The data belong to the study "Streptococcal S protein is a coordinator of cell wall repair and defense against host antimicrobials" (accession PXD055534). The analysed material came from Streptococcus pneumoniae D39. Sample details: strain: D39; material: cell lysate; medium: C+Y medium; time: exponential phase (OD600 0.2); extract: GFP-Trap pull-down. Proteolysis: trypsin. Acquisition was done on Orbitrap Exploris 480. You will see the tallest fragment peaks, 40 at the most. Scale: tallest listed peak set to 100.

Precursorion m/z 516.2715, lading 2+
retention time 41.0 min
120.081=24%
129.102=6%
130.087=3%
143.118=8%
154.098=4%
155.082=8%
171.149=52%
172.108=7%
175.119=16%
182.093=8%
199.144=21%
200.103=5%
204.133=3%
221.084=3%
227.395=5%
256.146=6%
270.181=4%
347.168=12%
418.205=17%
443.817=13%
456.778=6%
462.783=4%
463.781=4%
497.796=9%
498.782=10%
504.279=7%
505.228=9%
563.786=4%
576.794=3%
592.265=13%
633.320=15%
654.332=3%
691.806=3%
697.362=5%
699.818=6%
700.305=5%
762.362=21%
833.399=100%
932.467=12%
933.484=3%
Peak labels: 175.119 is y1 +R, 504.279 is y4 +EVT, 633.320 is y5 +E, 762.362 is y6 +E, 833.399 is y7 +A, 932.467 is y8 +V, 199.144 is b2 +VV, 270.181 is b3 +A, 171.149 is a2
Call: VVAEEEVTR
Probability correct: 99%
Modified residues: none
Formula: C43H74N12O17
Monoisotopic mass: 1030.5295 Da
Precursor error: -1.0 ppm
Matched intensity: 53%
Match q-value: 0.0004
Protein: Proline--tRNA ligase (proS, Q04MI4)
Protein's organism: Streptococcus pneumoniae
Measured neutral mass: 1030.528 Da
Order taken from the database: E6-T8